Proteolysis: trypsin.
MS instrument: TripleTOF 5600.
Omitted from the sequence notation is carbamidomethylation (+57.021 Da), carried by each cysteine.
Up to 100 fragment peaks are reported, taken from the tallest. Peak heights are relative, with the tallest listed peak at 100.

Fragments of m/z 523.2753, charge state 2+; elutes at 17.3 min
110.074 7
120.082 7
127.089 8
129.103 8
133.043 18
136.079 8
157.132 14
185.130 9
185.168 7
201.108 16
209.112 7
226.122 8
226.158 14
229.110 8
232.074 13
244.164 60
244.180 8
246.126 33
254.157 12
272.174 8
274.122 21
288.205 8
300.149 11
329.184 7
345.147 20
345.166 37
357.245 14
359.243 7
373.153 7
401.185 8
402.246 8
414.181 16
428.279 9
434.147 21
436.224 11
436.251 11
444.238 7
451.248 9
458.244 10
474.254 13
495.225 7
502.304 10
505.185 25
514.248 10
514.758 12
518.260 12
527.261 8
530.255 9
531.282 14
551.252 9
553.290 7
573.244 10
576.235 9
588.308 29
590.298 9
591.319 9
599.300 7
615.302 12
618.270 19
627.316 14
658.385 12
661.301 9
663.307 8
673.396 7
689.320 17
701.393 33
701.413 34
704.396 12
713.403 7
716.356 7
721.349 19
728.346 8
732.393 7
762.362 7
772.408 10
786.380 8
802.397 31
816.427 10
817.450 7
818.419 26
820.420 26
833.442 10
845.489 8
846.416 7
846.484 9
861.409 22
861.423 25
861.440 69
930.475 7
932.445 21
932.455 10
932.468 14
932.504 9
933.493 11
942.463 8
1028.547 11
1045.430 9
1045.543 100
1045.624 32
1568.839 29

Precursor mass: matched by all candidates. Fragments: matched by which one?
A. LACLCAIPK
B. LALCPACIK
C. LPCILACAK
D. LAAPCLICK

A

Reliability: 90%
Identified fragments:
- y2, 244.164
- y3, 357.245
- y4, 428.279
- y5, 588.308
- y6, 701.393
- y7, 861.440
- y8, 932.468
- b2, 185.130
- b4, 458.244
- b5, 618.270
- b6, 689.320
- b7, 802.397
- y1-H2O, 129.103
- a2, 157.132
- prec-NH3^2, 514.758
- prec, 1045.543
- int(ACLC), 505.185
- immonium C(cam), 133.043